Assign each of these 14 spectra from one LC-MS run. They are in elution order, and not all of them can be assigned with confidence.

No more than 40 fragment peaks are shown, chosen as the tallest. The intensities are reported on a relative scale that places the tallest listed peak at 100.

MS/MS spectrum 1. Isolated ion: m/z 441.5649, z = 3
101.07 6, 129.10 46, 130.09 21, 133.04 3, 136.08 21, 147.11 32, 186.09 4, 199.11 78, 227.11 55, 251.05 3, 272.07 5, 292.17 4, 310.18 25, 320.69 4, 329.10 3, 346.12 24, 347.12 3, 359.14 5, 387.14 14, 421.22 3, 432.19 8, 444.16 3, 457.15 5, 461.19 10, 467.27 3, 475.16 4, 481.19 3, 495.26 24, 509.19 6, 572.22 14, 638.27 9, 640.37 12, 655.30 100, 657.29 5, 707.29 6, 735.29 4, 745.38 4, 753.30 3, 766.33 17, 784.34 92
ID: KAYSQPDGSEIK
Est. probability: 60%
Measured neutral mass: 1321.673 Da
Interpreted peaks:
ion	m/z
y1-NH3	130.09
imm. Y	136.08
y1	147.11
y7	745.38

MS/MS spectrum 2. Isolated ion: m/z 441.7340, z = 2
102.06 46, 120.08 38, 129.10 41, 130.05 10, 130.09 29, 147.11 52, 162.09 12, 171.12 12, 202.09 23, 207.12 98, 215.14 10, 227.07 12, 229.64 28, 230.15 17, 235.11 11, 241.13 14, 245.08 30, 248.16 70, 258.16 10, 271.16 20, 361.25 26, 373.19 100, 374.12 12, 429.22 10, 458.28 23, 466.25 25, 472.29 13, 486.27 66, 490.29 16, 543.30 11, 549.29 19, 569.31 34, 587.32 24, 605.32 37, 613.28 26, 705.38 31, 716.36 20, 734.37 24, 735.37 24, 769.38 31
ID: IGVM[+15.9949]YAGR
Est. probability: 90%
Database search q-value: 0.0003
Measured neutral mass: 881.453 Da
Stretches of unproven order: Y5-R8
Interpreted peaks:
ion	m/z
b2	171.12
y4	466.25
b6-CH4SO	587.32
y5	613.28
y7	769.38

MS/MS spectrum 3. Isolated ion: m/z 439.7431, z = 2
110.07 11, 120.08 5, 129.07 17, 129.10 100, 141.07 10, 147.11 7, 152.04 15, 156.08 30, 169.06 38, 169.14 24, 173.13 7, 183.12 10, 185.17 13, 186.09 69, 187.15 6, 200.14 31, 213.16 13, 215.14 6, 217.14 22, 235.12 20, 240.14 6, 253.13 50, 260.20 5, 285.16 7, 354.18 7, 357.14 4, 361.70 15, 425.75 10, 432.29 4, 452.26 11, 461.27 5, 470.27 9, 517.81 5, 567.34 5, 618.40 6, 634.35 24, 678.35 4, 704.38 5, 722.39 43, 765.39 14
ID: IMSDATLK
Est. probability: 90%
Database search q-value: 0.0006
Measured neutral mass: 877.472 Da
Stretches of unproven order: S3-D4, A5-T6
Interpreted peaks:
ion	m/z
y1-H2O	129.10
y1	147.11
a2	217.14
y2	260.20
y4	432.29
y6	634.35
y7	765.39

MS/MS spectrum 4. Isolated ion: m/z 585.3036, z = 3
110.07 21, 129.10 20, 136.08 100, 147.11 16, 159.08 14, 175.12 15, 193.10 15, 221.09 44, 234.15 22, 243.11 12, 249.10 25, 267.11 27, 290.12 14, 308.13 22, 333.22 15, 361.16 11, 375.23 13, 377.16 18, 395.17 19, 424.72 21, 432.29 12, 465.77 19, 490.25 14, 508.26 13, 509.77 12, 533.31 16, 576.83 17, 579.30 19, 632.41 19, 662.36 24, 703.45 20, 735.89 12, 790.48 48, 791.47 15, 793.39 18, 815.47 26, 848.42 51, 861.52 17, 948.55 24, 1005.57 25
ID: EHQIIDGLGEEETKR
Est. probability: 99%
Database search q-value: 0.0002
Measured neutral mass: 1752.889 Da
Stretches of unproven order: E1-H2, I5-D6, G9-E10, E12-K14
Interpreted peaks:
ion	m/z
imm. H	110.07
y1	175.12
b2-H2O	249.10
b2	267.11
b3-H2O	377.16
b3	395.17
y7++	424.72
b4-H2O	490.25
b4	508.26
y9++	509.77
y4	533.31
prec-H2O+++	579.30
y5	662.36
y13-NH3++	735.89
b7	793.39
y7	848.42
Looks chimeric with: YGSASASIVVSK, charge 2, m/z 584.82; its peaks: y1 147.11, b2 221.09, y2 234.15, b3 308.13, y3 333.22, y4 432.29, y6 632.41, y7 703.45, y8 790.48, y9 861.52, y10 948.55, y11 1005.57

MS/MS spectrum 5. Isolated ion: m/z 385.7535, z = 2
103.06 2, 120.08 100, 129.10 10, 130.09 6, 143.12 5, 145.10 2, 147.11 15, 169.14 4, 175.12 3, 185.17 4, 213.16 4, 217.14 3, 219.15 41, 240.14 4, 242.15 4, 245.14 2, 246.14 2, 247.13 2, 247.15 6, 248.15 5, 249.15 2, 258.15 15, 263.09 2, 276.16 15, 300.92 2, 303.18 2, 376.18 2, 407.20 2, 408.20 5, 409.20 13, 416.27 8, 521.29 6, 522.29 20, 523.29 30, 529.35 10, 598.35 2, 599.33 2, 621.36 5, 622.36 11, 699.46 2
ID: AGLLLQR
Est. probability: 45%
Close rivals: AGLILQR - 45%
The I/L forms fit the peaks equally well.
Measured neutral mass: 769.492 Da
Interpreted peaks for the leading candidate:
ion	m/z
y1	175.12
b3	242.15
y2	303.18
y3	416.27
y4	529.35
y6	699.46

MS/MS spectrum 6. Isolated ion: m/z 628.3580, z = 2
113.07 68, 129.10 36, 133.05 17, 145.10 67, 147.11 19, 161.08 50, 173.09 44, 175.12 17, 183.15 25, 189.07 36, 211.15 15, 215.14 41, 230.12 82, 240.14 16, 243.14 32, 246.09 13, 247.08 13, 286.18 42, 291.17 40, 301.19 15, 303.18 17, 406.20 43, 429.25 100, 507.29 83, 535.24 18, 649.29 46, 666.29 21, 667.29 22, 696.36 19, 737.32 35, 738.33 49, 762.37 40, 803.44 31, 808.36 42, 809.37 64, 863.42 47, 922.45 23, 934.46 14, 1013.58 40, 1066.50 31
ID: IEPLNQAEITK
Est. probability: 90%
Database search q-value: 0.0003
Measured neutral mass: 1254.701 Da
Stretches of unproven order: I1-E2, P3-L4, N5-T10
Interpreted peaks:
ion	m/z
y1-H2O	129.10
y1	147.11
a2	215.14
b2	243.14
y9++	507.29
y7	803.44
y9	1013.58

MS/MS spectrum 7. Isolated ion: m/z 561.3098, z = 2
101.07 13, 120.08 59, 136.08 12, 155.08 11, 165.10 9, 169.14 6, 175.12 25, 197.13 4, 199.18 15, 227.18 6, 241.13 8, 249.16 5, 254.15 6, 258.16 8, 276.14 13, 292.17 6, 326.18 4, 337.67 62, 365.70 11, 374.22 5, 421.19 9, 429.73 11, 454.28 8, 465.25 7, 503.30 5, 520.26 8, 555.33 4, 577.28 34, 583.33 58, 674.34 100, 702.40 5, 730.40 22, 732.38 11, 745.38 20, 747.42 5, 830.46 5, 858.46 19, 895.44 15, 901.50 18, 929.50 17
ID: LLYGGDIGSAR
Est. probability: 90%
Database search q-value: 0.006
Measured neutral mass: 1120.605 Da
Stretches of unproven order: G4-D6, I7-A10
Interpreted peaks:
ion	m/z
imm. Y	136.08
y1	175.12
a2	199.18
b2	227.18
y5	503.30
y8	732.38
y9	895.44

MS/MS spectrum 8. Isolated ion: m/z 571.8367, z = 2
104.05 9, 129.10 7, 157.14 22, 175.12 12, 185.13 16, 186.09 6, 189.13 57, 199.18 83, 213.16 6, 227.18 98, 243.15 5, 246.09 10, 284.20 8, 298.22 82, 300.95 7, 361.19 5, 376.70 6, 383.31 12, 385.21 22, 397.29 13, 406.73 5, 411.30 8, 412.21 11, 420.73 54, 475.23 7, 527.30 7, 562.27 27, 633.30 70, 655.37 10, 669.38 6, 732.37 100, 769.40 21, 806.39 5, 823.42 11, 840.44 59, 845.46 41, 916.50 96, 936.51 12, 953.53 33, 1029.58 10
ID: ILAIVASNGER
Est. probability: 99%
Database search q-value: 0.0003
Measured neutral mass: 1141.659 Da
Stretches of unproven order: G9-E10
Interpreted peaks:
ion	m/z
internal LA-CO	157.14
y1	175.12
internal LA	185.13
a2	199.18
internal IV	213.16
b2	227.18
internal AIV	284.20
b3	298.22
y3	361.19
a4	383.31
internal LAIV	397.29
b4	411.30
y4	475.23
y5	562.27
y6	633.30
y7	732.37
y8	845.46
y9	916.50
y10	1029.58

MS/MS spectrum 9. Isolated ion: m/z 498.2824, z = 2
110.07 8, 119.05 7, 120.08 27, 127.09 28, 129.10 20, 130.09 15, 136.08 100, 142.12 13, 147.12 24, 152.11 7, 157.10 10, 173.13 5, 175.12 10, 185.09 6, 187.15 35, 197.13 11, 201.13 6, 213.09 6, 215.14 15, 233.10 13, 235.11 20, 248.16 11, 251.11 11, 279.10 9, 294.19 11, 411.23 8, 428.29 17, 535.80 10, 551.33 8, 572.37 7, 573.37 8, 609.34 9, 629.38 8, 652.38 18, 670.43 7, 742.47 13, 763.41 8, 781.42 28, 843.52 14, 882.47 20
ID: LTETGSLFK
Est. probability: 99%
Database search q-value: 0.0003
Measured neutral mass: 994.550 Da
Stretches of unproven order: G5-L7
Interpreted peaks:
ion	m/z
imm. F	120.08
y1-H2O	129.10
y1-NH3	130.09
y1	147.12
a2	187.15
b2-H2O	197.13
b2	215.14
y2	294.19
y5	551.33
y6	652.38
y7-H2O	763.41
y7	781.42
y8	882.47

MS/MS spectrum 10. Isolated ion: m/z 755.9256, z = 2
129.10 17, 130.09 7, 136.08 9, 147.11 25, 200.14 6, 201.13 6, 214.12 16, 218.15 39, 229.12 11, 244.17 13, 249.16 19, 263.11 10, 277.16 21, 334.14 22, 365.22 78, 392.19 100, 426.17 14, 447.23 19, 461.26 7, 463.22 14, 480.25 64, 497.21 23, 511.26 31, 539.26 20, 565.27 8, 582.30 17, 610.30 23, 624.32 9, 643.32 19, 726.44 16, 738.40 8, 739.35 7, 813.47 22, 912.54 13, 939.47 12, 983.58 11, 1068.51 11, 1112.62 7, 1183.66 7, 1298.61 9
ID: EVVAEAVSPAAAAAVR
Est. probability: 90%
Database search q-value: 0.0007
Measured neutral mass: 1509.837 Da
Stretches of unproven order: E1-V2, P9-R16
Interpreted peaks:
ion	m/z
a2	201.13
b2	229.12
y8	726.44
y9	813.47
y10	912.54
y11	983.58
y12	1112.62
y13	1183.66

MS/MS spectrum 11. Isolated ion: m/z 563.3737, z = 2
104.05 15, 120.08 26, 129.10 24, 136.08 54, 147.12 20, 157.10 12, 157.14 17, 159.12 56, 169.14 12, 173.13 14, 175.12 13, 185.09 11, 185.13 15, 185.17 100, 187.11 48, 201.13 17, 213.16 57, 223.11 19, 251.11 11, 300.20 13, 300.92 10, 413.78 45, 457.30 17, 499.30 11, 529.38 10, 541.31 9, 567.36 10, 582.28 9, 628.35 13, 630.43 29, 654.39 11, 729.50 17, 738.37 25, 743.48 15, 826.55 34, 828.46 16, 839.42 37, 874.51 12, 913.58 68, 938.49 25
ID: IVSPVTGVLIK
Est. probability: 99%
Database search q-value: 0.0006
Measured neutral mass: 1124.733 Da
Stretches of unproven order: I1-V2, V8-I10
Interpreted peaks:
ion	m/z
y1-H2O	129.10
y1	147.12
internal GV	157.10
internal VS-CO	159.12
internal VT-CO	173.13
internal SP	185.09
a2	185.17
internal VS	187.11
internal VT	201.13
b2	213.16
b3	300.20
y8++	413.78
y9++	457.30
y5	529.38
internal PVTGVL	567.36
y6	630.43
b7	654.39
y7	729.50
y8	826.55
y9	913.58

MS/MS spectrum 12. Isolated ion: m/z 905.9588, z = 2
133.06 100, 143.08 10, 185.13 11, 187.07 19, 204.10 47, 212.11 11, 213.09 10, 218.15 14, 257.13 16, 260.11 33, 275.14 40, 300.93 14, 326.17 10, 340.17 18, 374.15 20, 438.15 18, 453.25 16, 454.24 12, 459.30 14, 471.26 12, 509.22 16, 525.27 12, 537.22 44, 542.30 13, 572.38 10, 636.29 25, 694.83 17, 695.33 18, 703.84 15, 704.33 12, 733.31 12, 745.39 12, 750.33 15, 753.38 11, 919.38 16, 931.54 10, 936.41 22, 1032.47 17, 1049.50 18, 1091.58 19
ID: ETLDNFC[+57.0215]DIMIQIAK
Est. probability: 90%
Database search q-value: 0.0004
Measured neutral mass: 1809.903 Da
Stretches of unproven order: E1-F6, D8-M10, Q12-I13, A14-K15
Interpreted peaks:
ion	m/z
b2-H2O	213.09
y2	218.15
b3-H2O	326.17
y4	459.30
y5	572.38
y8	931.54
y9	1091.58

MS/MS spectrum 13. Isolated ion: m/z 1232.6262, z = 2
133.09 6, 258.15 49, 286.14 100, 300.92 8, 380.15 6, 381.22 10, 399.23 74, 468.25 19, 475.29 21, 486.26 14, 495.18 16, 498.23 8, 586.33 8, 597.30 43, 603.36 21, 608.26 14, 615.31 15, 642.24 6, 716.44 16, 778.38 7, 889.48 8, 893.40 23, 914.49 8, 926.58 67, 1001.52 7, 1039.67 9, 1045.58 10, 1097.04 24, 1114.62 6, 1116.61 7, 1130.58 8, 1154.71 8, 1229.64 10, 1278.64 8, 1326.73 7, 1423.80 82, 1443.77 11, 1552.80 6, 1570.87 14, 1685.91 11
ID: VISENMSM[+15.9949]ITLVESPYFNVFK
Est. probability: 35%
Close rivals: VISENM[+15.9949]SMITLVESPYFNVFK - 25%
The peaks do not settle the modification site.
Measured neutral mass: 2463.238 Da
Interpreted peaks for the leading candidate:
ion	m/z
y7	914.49
y8	1001.52
y10	1229.64
y12	1443.77

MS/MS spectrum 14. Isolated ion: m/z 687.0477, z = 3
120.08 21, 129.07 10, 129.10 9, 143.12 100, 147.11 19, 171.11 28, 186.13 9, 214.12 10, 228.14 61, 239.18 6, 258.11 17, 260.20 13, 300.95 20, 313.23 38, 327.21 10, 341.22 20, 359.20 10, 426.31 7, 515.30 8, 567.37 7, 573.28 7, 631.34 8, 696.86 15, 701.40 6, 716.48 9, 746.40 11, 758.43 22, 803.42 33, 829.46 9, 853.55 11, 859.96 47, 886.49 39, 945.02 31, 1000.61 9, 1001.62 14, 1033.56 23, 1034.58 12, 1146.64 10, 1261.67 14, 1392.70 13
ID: GLGIINVMDLFGAGSVRPDK
Est. probability: 99%
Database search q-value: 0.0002
Measured neutral mass: 2058.121 Da
Stretches of unproven order: G1-L2, S15-V16, P18-D19
Interpreted peaks:
ion	m/z
imm. F	120.08
internal GA	129.07
y1-H2O	129.10
a2	143.12
y1	147.11
b2	171.11
internal NV-CO	186.13
internal NV	214.12
b3	228.14
a4	313.23
internal INV	327.21
b4	341.22
y3	359.20
y4	515.30
y12++	631.34
y13++	696.86
y6	701.40
y14++	746.40
y7	758.43
y15++	803.42
y8	829.46
y16++	859.96
y9	886.49
y18++	945.02
y10	1033.56
y11	1146.64
y12	1261.67
y13	1392.70

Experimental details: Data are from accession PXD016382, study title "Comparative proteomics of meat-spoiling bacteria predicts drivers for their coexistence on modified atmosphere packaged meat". Digested with trypsin. The instrument was Q Exactive HF-X, and the fragmentation method was HCD.